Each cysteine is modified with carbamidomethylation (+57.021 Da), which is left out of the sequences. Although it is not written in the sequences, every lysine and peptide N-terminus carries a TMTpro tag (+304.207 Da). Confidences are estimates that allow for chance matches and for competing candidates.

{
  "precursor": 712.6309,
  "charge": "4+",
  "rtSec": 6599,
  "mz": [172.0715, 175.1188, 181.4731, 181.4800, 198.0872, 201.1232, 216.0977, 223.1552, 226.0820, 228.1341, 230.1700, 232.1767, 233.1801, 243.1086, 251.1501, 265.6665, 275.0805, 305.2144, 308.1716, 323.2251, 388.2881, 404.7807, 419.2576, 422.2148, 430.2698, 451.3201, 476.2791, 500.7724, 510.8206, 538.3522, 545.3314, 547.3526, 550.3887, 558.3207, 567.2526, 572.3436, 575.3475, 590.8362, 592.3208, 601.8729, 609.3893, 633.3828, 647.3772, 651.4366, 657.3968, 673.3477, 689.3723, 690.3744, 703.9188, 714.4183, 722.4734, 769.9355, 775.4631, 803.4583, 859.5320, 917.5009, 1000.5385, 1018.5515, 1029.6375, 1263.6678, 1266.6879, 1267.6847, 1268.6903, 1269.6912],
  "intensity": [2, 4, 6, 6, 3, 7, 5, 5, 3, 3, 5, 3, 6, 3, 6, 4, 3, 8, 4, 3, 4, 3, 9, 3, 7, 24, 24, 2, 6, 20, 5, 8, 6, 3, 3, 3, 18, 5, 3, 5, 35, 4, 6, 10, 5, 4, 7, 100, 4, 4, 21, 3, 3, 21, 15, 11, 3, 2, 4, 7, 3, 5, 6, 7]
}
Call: NGVDINTCNQNGLNGLHLASK [firm]
PTMs: only the fixed ones | Calculated monoisotopic mass: 2846.4954 Da | Explained intensity: 73% | Backbone bonds with an ion: 16 of 20 | Observed mass: 2846.494 Da
Peaks accounted for: 451.3201 = y1 | 538.3522 = y2 | 609.3893 = y3 | 722.4734 = y4 | 859.5320 = y5 | 430.2698 = y5^2 | 1029.6375 = y7 | 572.3436 = y8^2 | 657.3968 = y10^2 | 714.4183 = y11^2 | 419.2576 = b1 | 476.2791 = b2 | 575.3475 = b3 | 690.3744 = b4 | 803.4583 = b5 | 917.5009 = b6 | 1018.5515 = b7 | 769.9355 = y12-NH3^2 | 558.3207 = b3-NH3 | 673.3477 = b4-NH3 | 1000.5385 = b7-H2O | 547.3526 = a3 | 775.4631 = a5 | 172.0715 = NG internal | 198.0872 = NT-H2O internal | 216.0977 = NT internal | 223.1552 = LH-CO internal | 228.1341 = IN internal | 243.1086 = NQ internal | 251.1501 = LH internal | 275.0805 = CN internal | 308.1716 = GLH internal | 422.2148 = NGLH internal | 305.2144 = tag ion

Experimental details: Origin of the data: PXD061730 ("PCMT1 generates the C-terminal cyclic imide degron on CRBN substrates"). Species listed for the study: Homo sapiens and Mus musculus. The protein sample was treated with trypsin for digestion. How were the spectra acquired? On Orbitrap Eclipse, using HCD.